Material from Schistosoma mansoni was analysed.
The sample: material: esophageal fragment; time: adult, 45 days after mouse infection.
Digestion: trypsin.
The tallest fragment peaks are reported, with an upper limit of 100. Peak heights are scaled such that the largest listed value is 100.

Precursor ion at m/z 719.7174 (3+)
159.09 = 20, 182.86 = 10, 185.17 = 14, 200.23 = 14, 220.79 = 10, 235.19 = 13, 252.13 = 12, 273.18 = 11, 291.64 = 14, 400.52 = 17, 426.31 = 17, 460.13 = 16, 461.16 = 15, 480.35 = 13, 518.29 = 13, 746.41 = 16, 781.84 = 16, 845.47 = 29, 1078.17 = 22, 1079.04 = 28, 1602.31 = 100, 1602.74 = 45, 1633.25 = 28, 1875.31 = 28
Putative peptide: IVEMNQLWGQLVDLITER
Probability correct: 60%
Not ruled out: another sequence or form, 40%
Interpreted peaks: 518.29 is y4, 746.41 is y6, 845.47 is y7, 185.17 is a2, 159.09 is immonium W